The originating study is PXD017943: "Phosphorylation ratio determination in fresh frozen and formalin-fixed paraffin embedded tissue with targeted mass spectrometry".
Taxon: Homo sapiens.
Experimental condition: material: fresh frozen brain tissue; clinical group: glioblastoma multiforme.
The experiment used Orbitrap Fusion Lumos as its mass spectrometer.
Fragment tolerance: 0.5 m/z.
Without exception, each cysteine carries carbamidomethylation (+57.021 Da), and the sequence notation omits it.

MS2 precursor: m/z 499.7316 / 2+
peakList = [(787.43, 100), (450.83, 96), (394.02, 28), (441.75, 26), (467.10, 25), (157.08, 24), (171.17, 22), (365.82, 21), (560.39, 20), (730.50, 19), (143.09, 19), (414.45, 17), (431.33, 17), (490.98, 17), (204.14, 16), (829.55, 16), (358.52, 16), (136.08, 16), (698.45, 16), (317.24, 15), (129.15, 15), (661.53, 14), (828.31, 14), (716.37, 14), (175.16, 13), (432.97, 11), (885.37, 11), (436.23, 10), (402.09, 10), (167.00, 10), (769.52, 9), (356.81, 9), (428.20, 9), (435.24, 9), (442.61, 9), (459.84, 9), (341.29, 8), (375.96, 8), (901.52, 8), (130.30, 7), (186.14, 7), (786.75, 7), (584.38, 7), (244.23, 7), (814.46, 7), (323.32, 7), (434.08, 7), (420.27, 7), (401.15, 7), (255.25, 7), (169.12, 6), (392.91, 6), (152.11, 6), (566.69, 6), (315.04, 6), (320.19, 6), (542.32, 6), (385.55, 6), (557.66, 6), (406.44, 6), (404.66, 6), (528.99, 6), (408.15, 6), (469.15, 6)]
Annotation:
* 560.39 = y(5)+
* 661.53 = y(6)+
* 828.31 = y(7)+
* 885.37 = y(8)+
* 171.17 = b(2)+
* 129.15 = y(1)-H2O+
* 542.32 = y(5)-H2O+
* 730.50 = y(7)-H3PO4+
* 787.43 = y(8)-H3PO4+
* 320.19 = b(3)-H2O+
* 341.29 = b(4)-H3PO4+
* 143.09 = a(2)+
* 450.83 = p-H3PO4++
* 490.98 = p-H2O++
Sequences that fit: {"LGS(+79.97)TGQDLK": "probable, 95%"}
Formula: C38H68N11O18P
Calculated mass: 997.4481 Da
Cleavages seen: 4 of 8
Stretches of unproven order: G5-K9